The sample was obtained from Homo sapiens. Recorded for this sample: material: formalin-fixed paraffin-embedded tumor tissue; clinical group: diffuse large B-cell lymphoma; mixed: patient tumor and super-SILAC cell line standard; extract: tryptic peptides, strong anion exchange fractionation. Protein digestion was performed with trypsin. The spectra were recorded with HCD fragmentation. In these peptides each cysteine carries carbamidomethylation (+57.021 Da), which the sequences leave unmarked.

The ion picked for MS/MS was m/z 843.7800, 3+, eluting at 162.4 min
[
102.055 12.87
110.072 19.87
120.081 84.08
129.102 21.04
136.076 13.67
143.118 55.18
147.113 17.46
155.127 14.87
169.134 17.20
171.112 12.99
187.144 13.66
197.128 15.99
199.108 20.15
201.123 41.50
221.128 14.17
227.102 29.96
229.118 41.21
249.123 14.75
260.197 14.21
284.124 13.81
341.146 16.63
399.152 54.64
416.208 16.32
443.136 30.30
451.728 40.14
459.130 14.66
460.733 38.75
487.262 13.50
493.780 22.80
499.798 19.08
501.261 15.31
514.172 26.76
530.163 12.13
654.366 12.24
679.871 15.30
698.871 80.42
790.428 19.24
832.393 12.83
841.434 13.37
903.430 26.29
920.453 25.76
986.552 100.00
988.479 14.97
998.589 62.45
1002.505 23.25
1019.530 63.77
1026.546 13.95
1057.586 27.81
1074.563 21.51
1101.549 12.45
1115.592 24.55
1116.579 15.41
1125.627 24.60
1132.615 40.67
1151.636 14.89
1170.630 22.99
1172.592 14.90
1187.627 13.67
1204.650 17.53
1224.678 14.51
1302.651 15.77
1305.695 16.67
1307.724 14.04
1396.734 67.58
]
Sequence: QAAVDHINAVIPEGDPENTLLALK isolated at M+1 (prob. 0.90)
Elemental formula: C111H182N30O37
Calculated mass: 2527.3282 Da
Explained intensity: 45%
Backbone bonds with an ion: 7 of 23
Protein: Ras GTPase-activating-like protein IQGAP2 (IQGAP2, Q13576)
Protein's organism: Homo sapiens
Order not fixed by the main ion series: Q1-A9, P12-E13, G14-D15, P16-A22
Matched peaks:
- imm(E), 102.055
- imm(H), 110.072
- y1-H2O, 129.102
- y1, 147.113
- y2, 260.197
- internal PEG, 284.124
- internal PEN, 341.146
- internal PEGD, 399.152
- b8-H2O 2+, 416.208
- b9-H2O 2+, 451.728
- b9 2+, 460.733
- y9 2+, 499.798
- b10-H2O 2+, 501.261
- y13 2+, 698.871
- b8-NH3, 832.393
- b9-NH3, 903.430
- b9, 920.453
- y9, 998.589
- b10-NH3, 1002.505
- b10, 1019.530
- b11-NH3, 1115.592
- b11, 1132.615
- y11, 1170.630
- y13, 1396.734